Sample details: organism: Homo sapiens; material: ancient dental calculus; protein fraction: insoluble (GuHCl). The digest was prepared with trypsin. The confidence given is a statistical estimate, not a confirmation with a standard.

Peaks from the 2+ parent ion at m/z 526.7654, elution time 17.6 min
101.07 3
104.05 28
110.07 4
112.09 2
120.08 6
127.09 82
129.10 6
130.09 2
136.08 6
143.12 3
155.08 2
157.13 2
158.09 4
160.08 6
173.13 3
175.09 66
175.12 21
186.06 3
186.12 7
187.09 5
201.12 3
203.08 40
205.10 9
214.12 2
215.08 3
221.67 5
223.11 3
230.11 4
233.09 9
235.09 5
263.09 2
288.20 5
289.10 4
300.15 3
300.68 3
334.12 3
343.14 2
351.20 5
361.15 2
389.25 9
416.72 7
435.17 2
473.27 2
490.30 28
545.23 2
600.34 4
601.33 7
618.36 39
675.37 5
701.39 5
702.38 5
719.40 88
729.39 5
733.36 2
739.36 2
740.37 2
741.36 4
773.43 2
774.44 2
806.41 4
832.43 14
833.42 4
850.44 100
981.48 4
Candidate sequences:
1. AMMTQTTLR: firm
Mods: none
Formula: C42H77N13O14S2
Precursor mass error: +0.8 ppm
Matched intensity: 74%
Cleavages seen: 8 of 8
Observed mass: 1051.516 Da
Order not shown by the fragments: none
Fragment annotation:
101.07: immonium Q
104.05: immonium M
112.09: immonium R-NH3
158.09: y1-NH3+
175.09: a2+
175.12: y1+
203.08: b2+
205.10: int. MT-CO
215.08: int. MT-H2O
230.11: int. TQ
233.09: int. MT
235.09: int. MM-CO
263.09: int. MM
288.20: y2+
300.68: y5-H2O++
334.12: b3+
343.14: int. MTQ-H2O
351.20: y6-H2O++
361.15: int. MTQ
389.25: y3+
416.72: y7-H2O++
435.17: b4+
473.27: y4-NH3+
490.30: y4+
600.34: y5-H2O+
601.33: y5-NH3+
618.36: y5+
701.39: y6-H2O+
702.38: y6-NH3+
719.40: y6+
832.43: y7-H2O+
850.44: y7+
981.48: y8+